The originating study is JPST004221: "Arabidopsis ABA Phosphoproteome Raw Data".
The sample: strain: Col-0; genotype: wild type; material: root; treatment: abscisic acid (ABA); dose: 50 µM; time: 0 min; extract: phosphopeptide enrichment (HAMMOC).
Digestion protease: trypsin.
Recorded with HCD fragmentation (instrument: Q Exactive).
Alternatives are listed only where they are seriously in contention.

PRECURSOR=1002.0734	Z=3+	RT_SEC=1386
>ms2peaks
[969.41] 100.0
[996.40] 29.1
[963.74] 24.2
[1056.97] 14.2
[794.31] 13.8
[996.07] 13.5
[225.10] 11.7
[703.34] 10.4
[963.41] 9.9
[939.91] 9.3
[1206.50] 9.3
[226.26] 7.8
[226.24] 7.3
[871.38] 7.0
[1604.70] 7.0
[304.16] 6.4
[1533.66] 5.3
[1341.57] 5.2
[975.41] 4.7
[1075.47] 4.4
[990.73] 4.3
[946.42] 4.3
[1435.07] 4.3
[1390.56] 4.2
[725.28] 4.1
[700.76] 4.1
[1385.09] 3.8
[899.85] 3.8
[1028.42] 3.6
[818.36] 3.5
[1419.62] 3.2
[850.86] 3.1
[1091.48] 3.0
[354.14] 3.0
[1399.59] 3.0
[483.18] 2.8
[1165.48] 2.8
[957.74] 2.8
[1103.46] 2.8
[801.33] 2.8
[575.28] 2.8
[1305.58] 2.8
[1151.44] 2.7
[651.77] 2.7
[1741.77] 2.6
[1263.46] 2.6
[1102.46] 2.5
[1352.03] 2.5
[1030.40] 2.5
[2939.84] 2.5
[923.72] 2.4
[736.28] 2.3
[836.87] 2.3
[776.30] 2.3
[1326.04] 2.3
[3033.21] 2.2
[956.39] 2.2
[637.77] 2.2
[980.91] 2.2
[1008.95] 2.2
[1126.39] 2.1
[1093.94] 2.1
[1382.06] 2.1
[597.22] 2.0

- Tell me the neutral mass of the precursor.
  Computed: 3003.198 Da. Method: (m/z − 1.00728) × 3.

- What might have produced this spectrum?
  HSEENQS(+79.97)PHHHANNVMEQDQAAEER
Chance of being right: 99%

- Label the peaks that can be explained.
  b2 at 225.10, y2 at 304.16, b3 at 354.14, b4 at 483.18, y5 at 575.28, b5 at 597.22, b11-H3PO4++ at 651.77, b11++ at 700.76, y6 at 703.34, b6 at 725.28, b12++ at 736.28, b7-H3PO4 at 794.31, y7-NH3 at 801.33, y7 at 818.36, b15-H3PO4++ at 850.86, y15++ at 871.38, b15++ at 899.85, y16++ at 939.91, y8 at 946.42, y24+++ at 956.39, precursor-H3PO4+++ at 969.41, b17-H3PO4++ at 980.91, precursor-H2O+++ at 996.07, precursor-NH3+++ at 996.40, b9-H3PO4 at 1028.42, y18++ at 1056.97, y9 at 1075.47, y19-H3PO4++ at 1091.48, b18++ at 1093.94, b19-H3PO4++ at 1102.46, b9 at 1126.39, b19++ at 1151.44, b10-H3PO4 at 1165.48, y10 at 1206.50, b10 at 1263.46, y11 at 1305.58, y22++ at 1326.04, y23-H3PO4++ at 1341.57, y23-NH3++ at 1382.06, y24-H3PO4++ at 1385.09, y23++ at 1390.56, y12 at 1419.62, y13 at 1533.66, y14 at 1604.70, y15 at 1741.77